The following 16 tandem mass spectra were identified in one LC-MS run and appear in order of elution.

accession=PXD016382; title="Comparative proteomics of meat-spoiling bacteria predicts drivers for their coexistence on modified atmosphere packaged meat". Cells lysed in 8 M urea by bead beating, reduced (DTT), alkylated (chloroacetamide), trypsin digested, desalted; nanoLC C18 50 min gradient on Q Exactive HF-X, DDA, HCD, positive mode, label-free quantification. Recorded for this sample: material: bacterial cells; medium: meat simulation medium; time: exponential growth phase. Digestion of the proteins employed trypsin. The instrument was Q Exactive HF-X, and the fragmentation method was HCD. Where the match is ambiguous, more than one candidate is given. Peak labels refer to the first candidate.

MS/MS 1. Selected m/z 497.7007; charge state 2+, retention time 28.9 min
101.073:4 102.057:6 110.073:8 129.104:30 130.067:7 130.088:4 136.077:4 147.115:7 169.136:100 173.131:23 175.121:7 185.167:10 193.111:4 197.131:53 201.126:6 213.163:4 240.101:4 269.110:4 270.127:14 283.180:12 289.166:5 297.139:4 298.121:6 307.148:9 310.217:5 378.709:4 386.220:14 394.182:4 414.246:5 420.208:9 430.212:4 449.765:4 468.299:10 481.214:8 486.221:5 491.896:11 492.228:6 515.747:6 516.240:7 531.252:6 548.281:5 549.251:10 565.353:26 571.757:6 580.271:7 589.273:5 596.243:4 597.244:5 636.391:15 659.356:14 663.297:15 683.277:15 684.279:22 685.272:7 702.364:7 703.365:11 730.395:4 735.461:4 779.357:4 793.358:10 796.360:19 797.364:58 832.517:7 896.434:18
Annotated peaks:
147.115,y1 +K
269.110,b2 +HM
130.088,y1-NH3
110.073,immonium H
Possible peptides: {"HMSMDMDK": "85%"}

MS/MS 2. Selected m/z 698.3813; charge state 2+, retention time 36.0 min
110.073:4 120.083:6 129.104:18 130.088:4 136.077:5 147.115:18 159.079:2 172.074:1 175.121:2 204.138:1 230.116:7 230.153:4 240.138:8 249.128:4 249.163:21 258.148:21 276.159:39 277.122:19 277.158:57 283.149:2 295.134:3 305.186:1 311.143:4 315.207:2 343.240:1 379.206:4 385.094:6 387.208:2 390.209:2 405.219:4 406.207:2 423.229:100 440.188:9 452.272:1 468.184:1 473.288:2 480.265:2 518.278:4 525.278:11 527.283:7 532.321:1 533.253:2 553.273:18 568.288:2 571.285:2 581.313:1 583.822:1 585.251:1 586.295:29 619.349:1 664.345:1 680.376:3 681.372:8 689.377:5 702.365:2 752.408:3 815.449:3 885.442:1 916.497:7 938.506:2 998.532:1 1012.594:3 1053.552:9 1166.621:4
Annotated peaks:
147.115,y1 +K
204.138,y2 +G
305.186,y3 +T
532.321,y6 +GVA
752.408,y8 +GY
938.506,y10 +SV
1166.621,y12 +LD
230.153,b2 +TK
343.240,b3 +L
129.104,y1-H2O
130.088,y1-NH3
689.377,prec-H2O²⁺
136.077,immonium Y
Possible peptides: {"TKLDSVGYGVATGK": "90%"}

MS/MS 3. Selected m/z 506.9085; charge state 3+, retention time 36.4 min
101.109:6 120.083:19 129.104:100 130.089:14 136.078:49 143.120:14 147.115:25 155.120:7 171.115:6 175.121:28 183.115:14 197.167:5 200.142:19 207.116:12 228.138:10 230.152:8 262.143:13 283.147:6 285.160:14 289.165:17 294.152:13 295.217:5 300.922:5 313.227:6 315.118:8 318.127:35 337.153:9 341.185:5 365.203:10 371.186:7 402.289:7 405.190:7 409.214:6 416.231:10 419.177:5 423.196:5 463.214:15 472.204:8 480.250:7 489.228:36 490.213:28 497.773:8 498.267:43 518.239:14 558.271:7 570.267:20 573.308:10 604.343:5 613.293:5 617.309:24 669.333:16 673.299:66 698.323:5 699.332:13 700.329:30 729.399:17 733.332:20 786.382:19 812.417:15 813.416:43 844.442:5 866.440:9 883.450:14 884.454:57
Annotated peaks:
147.115,y1 +K
294.152,y2 +M[Oxidation]
423.196,y3 +E
570.267,y4 +F
733.332,y5 +Y
558.271,b5
673.299,b6 +D
337.153,b6²⁺
786.382,b7 +L
129.104,y1-H2O
130.089,y1-NH3
230.152,y2-CH4SO
405.190,y3-H2O
669.333,y5-CH4SO
700.329,y11-H2O²⁺
101.109,immonium K
120.083,immonium F
136.078,immonium Y
Possible peptides: {"TREGNDLYFEM[Oxidation]K": "99%"}

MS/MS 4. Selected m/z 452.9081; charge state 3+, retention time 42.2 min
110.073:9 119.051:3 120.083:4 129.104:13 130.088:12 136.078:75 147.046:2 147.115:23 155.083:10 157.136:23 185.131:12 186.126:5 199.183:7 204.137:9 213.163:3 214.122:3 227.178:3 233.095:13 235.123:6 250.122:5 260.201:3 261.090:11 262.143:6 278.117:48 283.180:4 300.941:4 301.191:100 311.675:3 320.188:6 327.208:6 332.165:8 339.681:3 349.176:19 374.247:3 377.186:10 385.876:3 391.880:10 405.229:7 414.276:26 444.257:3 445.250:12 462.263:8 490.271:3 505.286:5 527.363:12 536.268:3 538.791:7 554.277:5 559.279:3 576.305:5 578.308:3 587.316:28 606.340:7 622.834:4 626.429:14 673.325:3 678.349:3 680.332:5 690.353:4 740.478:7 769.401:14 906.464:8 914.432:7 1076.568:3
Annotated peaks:
147.115,y1 +K
262.143,y2 +D
349.176,y3 +S
462.263,y4 +L
576.305,y5 +N
690.353,y6 +N
554.277,b5
129.104,y1-H2O
130.088,y1-NH3
559.279,y5-NH3
673.325,y6-NH3
536.268,b5-H2O
110.073,immonium H
120.083,immonium F
Possible peptides: {"APHFTLNNLSDK": "90%"}
Apparently also in the isolation window: YNVIIPGK (2+, m/z 452.27): y2 204.137, b2 278.117, y3 301.191, b3 377.186, y4 414.276, b4 490.271, y5 527.363, y6 626.429, y7 740.478

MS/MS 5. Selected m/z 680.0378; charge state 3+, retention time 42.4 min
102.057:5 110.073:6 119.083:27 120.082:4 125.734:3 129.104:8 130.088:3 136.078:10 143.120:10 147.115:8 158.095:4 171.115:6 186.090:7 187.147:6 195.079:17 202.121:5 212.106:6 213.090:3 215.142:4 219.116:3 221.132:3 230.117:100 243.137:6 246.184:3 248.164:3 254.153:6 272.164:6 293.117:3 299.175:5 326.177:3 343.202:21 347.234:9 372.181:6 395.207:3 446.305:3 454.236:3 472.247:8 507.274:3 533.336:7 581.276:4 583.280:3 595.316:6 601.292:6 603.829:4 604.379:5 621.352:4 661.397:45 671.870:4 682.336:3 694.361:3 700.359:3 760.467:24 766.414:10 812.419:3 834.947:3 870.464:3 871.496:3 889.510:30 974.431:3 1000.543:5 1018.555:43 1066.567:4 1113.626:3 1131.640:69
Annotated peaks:
147.115,y1 +K
248.164,y2 +T
603.829,y11²⁺
766.414,y14²⁺ +PLD
834.947,y15²⁺ +H
870.464,y16²⁺ +A
186.090,b2 +NA
299.175,b3 +L
507.274,b5 +AH
1000.543,b10
129.104,y1-H2O
130.088,y1-NH3
595.316,y11-NH3²⁺
158.095,a2
102.057,immonium E
110.073,immonium H
136.078,immonium Y
Possible peptides: {"NALAHPLDAPAKEYEGLTK": "90%"}

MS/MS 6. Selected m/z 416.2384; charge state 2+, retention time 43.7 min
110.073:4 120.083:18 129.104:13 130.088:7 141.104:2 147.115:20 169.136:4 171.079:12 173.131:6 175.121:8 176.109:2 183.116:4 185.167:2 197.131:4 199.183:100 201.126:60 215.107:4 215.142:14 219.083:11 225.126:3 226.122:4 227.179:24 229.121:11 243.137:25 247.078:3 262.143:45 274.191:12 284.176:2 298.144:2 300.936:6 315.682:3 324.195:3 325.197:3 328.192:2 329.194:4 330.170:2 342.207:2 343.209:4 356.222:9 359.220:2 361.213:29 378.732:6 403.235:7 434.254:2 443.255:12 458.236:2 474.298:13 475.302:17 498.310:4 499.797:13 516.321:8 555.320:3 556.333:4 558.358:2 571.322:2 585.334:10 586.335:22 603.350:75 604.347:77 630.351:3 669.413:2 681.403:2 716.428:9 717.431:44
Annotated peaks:
175.121,y1 +R
274.191,y2 +V
403.235,y3 +E
516.321,y4 +L
603.350,y5 +S
229.121,b2 +DL
498.310,y4-H2O
298.144,b3-H2O
201.126,a2
324.195,internal LEV-H2O
330.170,internal SLE
342.207,internal LEV
443.255,internal LSLE
Possible peptides: {"DLSLEVR": "99%"}

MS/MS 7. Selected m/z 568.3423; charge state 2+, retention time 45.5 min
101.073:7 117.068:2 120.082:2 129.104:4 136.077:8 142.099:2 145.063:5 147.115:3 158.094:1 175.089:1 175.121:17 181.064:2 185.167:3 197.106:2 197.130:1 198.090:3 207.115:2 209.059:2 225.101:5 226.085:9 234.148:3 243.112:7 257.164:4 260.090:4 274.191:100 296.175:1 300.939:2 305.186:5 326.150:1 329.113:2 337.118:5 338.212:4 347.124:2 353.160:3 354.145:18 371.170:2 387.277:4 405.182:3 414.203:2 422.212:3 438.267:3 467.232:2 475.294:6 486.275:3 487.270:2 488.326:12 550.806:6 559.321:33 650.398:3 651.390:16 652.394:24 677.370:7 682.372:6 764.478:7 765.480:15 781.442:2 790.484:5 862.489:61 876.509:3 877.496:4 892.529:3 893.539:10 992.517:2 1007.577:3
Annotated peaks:
175.121,y1 +R
274.191,y2 +V
486.275,y4 +PD
338.212,b3 +[Gln->pyro-Glu]-QIL
862.489,b8
158.094,y1-NH3
257.164,y2-NH3
682.372,y6-NH3
781.442,y7-NH3
893.539,y8-H2O
207.115,b2-H2O
197.130,a2
101.073,immonium Q
Possible peptides: {"[Gln->pyro-Glu]-QILVGRPDVR": "90%"}
Apparently also in the isolation window: QNQLYTLVR (2+, m/z 567.83): b2 243.112, b3 371.170, y3 387.277, y4 488.326, y5 651.390, y6 764.478

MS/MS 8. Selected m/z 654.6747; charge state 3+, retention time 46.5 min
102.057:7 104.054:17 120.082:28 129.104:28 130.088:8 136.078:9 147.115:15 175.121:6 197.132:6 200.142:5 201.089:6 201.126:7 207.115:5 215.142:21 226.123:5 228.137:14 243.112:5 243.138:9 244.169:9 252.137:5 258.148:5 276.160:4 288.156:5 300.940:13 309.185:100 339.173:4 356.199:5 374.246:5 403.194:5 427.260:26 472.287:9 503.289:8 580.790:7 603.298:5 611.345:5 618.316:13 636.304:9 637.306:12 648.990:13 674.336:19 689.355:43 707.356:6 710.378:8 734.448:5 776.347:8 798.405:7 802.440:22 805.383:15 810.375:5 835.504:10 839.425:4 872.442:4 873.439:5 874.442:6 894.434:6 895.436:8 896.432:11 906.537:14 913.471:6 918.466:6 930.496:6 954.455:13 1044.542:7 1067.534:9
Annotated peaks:
147.115,y1 +K
374.246,y3 +NI
503.289,y4 +E
618.316,y5 +D
689.355,y6 +A
802.440,y7 +L
930.496,y8 +Q
1044.542,y9 +N
603.298,b5
674.336,b6 +A
805.383,b7 +M
403.194,b7²⁺
918.466,b8 +L
580.790,b10²⁺ +NQ
129.104,y1-H2O
130.088,y1-NH3
243.138,y4-H2O²⁺
913.471,y8-NH3
648.990,prec-NH3³⁺
356.199,internal LNQ
102.057,immonium E
104.054,immonium M
Possible peptides: {"M[Oxidation]KNNVAMLNQLADENIK": "99%"}

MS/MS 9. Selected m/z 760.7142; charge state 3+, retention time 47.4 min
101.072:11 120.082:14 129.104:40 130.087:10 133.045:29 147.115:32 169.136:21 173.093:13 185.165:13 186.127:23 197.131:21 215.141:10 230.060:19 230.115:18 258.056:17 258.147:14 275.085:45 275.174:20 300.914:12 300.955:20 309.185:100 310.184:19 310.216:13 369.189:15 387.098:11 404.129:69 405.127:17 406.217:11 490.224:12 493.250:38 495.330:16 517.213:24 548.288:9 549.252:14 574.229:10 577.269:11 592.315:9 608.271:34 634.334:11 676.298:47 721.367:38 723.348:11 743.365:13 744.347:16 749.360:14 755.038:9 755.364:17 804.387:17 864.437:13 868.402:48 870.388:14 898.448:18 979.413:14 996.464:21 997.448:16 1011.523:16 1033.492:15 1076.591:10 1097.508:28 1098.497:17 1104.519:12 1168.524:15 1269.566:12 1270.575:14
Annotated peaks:
147.115,y1 +K
275.174,y2 +Q
406.217,y3 +M
493.250,y4 +S
608.271,y5 +D
721.367,y6 +L
868.402,y7 +M[Oxidation]
996.464,y8 +Q
1097.508,y9 +T
549.252,y9²⁺
1168.524,y10 +A
1269.566,y11 +T
275.085,b2 +C[Carbamidomethyl]N
404.129,b3 +E
517.213,b4 +L
574.229,b5 +G
898.448,b8 +KPV
1011.523,b9 +I
592.315,b11²⁺ +TA
129.104,y1-H2O
130.087,y1-NH3
258.147,y2-NH3
979.413,y8-NH3
490.224,y8-NH3²⁺
258.056,b2-NH3
387.098,b3-NH3
548.288,b10-NH3²⁺
634.334,b12-NH3²⁺
133.045,a1
755.038,prec-NH3³⁺
169.136,internal PV-CO
173.093,internal TA
186.127,internal GK
197.131,internal PV
215.141,internal IT
230.115,internal TQ
310.216,internal PVI
101.072,immonium Q
1270.575,y11+i
Possible peptides: {"C[Carbamidomethyl]NELGKPVITATQM[Oxidation]LDSMQK": "99%"}

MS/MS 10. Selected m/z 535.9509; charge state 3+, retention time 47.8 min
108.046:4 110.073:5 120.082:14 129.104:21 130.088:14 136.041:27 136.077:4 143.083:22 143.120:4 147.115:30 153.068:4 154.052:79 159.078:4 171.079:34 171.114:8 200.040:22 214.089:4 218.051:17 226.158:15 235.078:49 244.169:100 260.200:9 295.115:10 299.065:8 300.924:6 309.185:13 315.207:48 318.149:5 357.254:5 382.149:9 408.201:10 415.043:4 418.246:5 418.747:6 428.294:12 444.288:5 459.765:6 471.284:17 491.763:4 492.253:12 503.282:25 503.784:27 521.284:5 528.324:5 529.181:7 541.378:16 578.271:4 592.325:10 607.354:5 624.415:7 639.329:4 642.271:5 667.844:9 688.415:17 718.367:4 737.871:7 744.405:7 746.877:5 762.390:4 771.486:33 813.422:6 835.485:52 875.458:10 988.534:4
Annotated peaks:
147.115,y1 +K
260.200,y2 +L
357.254,y3 +P
444.288,y4 +S
607.354,y5 +Y
744.405,y6 +H
875.458,y7 +M
988.534,y8 +I
639.329,y11²⁺ +GTM
667.844,y12²⁺ +G
718.367,y13²⁺ +T
746.877,y14²⁺ +G
171.114,b2 +LG
129.104,y1-H2O
130.088,y1-NH3
737.871,y14-H2O²⁺
143.120,a2
244.169,a3
110.073,immonium H
136.077,immonium Y
Possible peptides: {"LGTGGTMIMHYSPLK": "99%"}
Apparently also in the isolation window: SM[Oxidation]FM[Oxidation]LLAPK (2+, m/z 535.28): b2 235.078, y3 315.207, b3 382.149, y4 428.294, b4 529.181, y5 541.378, b5 642.271, y6 688.415, y7 835.485

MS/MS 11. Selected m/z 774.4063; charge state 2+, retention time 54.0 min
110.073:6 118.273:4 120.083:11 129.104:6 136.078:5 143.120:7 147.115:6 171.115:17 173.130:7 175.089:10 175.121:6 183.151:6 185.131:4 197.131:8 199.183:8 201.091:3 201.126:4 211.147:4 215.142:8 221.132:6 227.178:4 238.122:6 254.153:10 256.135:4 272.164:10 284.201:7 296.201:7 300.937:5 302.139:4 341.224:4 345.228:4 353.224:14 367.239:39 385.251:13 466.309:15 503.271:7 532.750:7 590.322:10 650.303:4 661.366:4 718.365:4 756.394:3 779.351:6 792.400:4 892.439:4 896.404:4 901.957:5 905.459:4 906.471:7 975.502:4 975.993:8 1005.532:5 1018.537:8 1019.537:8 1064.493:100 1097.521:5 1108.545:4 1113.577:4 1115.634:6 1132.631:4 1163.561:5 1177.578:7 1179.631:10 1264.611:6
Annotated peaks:
147.115,y1 +K
503.271,y4 +PQM
650.303,y5 +M[Oxidation]
779.351,y6 +E
892.439,y7 +I
1005.532,y8 +L
1177.578,y10 +GD
171.115,b2 +GI
272.164,b3 +T
129.104,y1-H2O
1113.577,y10-CH4SO
254.153,b3-H2O
353.224,b4-H2O
143.120,a2
Possible peptides: {"GITVGDLIEM[Oxidation]PQMK": "98%"}

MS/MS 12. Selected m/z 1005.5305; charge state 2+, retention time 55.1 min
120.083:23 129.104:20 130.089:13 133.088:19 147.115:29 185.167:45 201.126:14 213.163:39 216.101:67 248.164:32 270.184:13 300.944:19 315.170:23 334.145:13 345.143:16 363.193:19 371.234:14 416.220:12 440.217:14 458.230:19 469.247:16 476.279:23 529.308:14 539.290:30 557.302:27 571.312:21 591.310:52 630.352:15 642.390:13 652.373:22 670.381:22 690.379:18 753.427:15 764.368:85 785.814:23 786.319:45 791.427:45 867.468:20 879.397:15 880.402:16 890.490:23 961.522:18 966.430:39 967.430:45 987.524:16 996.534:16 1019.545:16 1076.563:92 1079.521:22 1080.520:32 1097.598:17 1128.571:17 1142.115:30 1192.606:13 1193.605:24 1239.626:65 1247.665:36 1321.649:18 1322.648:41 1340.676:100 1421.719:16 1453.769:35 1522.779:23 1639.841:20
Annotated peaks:
147.115,y1 +K
248.164,y2 +T
363.193,y3 +D
476.279,y4 +L
591.310,y5 +D
690.379,y6 +V
791.427,y7 +T
890.490,y8 +V
1019.545,y9 +E
1076.563,y10 +G
1239.626,y11 +Y
1340.676,y12 +T
1453.769,y13 +I
1639.841,y15 +GE
213.163,b2 +VL
270.184,b3 +G
371.234,b4 +T
557.302,b6 +GE
670.381,b7 +I
129.104,y1-H2O
130.089,y1-NH3
539.290,b6-H2O
652.373,b7-H2O
753.427,b8-H2O
185.167,a2
529.308,a6
642.390,a7
996.534,prec-H2O²⁺
201.126,internal VT
216.101,internal GTG
345.143,internal GTGE
Possible peptides: {"VLGTGEITYGEVTVDLDTK": "99%"}

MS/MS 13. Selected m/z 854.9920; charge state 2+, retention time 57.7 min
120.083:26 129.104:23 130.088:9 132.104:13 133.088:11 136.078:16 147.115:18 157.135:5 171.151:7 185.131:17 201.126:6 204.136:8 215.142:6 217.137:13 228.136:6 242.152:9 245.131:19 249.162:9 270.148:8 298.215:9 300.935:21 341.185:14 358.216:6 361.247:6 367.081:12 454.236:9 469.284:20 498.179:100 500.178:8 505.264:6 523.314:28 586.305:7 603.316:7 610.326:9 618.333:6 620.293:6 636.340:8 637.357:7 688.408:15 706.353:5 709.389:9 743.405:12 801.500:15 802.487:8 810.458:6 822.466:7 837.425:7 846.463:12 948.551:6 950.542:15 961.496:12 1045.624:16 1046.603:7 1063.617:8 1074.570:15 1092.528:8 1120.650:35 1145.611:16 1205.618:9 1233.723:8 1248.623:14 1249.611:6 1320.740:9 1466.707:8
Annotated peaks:
147.115,y1 +K
610.326,y5
709.389,y6 +V
822.466,y7 +I
950.542,y8 +Q
1063.617,y9 +L
1120.650,y10 +G
1233.723,y11 +L
1320.740,y12 +S
129.104,y1-H2O
130.088,y1-NH3
1045.624,y9-H2O
1046.603,y9-NH3
523.314,y9-H2O²⁺
270.148,b3-H2O
846.463,prec-NH3²⁺
136.078,immonium Y
Possible peptides: {"VSTTSLGLQIVNSYVK": "99%"}

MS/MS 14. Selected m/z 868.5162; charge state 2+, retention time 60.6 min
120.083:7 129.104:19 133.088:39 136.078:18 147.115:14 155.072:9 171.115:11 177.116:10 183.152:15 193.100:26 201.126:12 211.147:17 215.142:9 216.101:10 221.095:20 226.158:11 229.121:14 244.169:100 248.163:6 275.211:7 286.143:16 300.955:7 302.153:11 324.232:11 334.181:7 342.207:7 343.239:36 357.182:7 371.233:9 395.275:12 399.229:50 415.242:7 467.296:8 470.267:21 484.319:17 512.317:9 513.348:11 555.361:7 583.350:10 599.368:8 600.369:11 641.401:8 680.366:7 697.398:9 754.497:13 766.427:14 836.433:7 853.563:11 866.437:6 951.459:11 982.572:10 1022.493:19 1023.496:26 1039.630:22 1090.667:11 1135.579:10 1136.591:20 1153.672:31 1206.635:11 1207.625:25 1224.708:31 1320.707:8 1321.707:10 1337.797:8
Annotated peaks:
147.115,y1 +K
244.169,y2 +P
343.239,y3 +V
513.348,y5 +AV
641.401,y6 +Q
754.497,y7 +L
853.563,y8 +V
1039.630,y10 +GE
1153.672,y11 +N
1224.708,y12 +A
1337.797,y13 +L
171.115,b2 +LG
399.229,b4 +LD
512.317,b5 +L
583.350,b6 +A
697.398,b7 +N
129.104,y1-H2O
226.158,y2-H2O
680.366,b7-NH3
866.437,b9-NH3
371.233,a4
484.319,a5
555.361,a6
201.126,internal LD-CO
229.121,internal LD
286.143,internal GLD
342.207,internal LDL
470.267,internal EVLQ
Possible peptides: {"LGLDLANGEVLQAVVPK": "98%"}

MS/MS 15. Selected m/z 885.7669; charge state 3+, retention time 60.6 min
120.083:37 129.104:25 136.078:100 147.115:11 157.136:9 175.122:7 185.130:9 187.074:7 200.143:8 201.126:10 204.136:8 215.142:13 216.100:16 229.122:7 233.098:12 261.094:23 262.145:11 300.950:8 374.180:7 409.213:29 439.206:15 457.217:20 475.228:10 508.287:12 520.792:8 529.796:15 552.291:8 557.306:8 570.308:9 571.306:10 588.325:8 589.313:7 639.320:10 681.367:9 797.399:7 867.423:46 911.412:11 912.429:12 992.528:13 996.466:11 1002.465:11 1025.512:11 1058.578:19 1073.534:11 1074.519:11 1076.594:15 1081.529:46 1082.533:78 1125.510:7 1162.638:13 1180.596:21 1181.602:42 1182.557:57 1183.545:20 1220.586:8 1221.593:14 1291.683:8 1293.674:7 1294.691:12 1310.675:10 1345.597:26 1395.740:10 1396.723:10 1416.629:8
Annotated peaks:
147.115,y1 +K
262.145,y2 +D
409.213,y3 +F
508.287,y4 +V
639.320,y5 +M
867.423,y7 +PM
996.466,y8 +E
1125.510,y9 +E
1345.597,y11 +YG
1416.629,y12 +A
229.122,b2 +EV
1076.594,b10
1310.675,b12 +YA
1074.519,b19²⁺
129.104,y1-H2O
1058.578,b10-H2O
529.796,b10-H2O²⁺
1293.674,b12-NH3
201.126,a2
439.206,internal FGFS
120.083,immonium F
136.078,immonium Y
Possible peptides: {"EVAKPIFGFSYAYGEEPMMVFDK": "99%"}

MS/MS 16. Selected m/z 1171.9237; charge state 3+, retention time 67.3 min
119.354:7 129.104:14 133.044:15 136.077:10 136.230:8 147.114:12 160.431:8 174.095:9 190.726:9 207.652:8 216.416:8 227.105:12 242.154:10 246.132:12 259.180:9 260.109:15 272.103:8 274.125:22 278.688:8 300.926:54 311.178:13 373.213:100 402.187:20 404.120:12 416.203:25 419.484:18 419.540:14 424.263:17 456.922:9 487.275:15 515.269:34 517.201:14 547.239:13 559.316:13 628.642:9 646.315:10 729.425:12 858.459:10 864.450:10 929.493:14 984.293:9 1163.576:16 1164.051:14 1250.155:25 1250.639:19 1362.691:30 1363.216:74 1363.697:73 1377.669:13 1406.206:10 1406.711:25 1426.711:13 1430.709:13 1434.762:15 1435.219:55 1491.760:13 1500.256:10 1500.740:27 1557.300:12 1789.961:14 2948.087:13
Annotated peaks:
147.114,y1 +K
373.213,y3 +PE
559.316,y5 +SV
729.425,y7 +GL
858.459,y8 +E
929.493,y9 +A
1362.691,y24²⁺
1406.206,y25²⁺ +S
1500.256,y27²⁺ +MG
242.154,b3 +AAV
402.187,b4 +C[Carbamidomethyl]
515.269,b5 +L
646.315,b6 +M
129.104,y1-H2O
1491.760,y27-NH3²⁺
487.275,a5
133.044,immonium C(cam)
1406.711,y25²⁺+i
Possible peptides: {"AAVC[Carbamidomethyl]LMGSPEPIQFSHWLLSSSWAEGLSVPEK": "90%"}